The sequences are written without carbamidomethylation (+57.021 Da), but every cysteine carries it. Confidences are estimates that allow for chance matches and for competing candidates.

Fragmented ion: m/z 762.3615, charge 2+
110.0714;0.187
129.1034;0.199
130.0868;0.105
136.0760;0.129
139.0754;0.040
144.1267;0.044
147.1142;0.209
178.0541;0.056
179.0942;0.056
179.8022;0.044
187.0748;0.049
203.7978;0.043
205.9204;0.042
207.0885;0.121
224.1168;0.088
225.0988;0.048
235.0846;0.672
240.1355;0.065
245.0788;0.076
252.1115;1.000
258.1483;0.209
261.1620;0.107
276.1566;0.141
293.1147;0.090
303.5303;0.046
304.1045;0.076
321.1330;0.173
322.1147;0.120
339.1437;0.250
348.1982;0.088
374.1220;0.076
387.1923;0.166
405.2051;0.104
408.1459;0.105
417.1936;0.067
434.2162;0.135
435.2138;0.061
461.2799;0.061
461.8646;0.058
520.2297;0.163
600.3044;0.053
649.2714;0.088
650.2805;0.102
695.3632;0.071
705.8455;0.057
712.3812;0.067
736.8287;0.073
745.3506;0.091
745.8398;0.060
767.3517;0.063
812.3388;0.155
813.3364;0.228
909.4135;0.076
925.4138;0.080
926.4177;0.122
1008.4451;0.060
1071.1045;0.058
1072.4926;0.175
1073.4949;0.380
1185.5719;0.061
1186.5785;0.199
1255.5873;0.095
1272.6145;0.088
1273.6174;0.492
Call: NHSIFLYEDEEK - firm
Modified residues: none; Formula: C68H98N16O24; Monoisotopic mass: 1522.6940 Da; Share of listed intensity explained: 66%; Bond coverage: 10 of 11; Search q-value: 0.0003; Measured neutral mass: 1522.708 Da
What each peak is: [(252.1115, "b_2+"), (235.0846, "b_2-NH3+"), (339.1437, "b_3+"), (258.1483, "y_2-H2O+"), (147.1142, "y_1+"), (129.1034, "y_1-H2O+"), (110.0714, "immonium H"), (1072.4926, "y_8+"), (321.1330, "b_3-H2O+"), (387.1923, "y_3-H2O+"), (520.2297, "y_4+"), (812.3388, "y_6+"), (276.1566, "y_2+"), (434.2162, "b_4-H2O+"), (136.0760, "immonium Y"), (207.0885, "HS-H2O internal"), (322.1147, "b_3-NH3+"), (261.1620, "IF internal"), (408.1459, "YED internal"), (130.0868, "y_1-NH3+"), (405.2051, "y_3+"), (1255.5873, "y_10-NH3+"), (293.1147, "YE internal"), (649.2714, "y_5+"), (1272.6145, "y_10+"), (224.1168, "a_2+"), (925.4138, "y_7+"), (245.0788, "ED internal"), (374.1220, "EDE internal"), (695.3632, "b_6-NH3+"), (712.3812, "b_6+"), (461.2799, "SIFL internal"), (1185.5719, "y_9+"), (225.0988, "HS internal")]

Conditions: The digesting enzyme was trypsin. Recorded with HCD fragmentation (instrument: Orbitrap Fusion Lumos).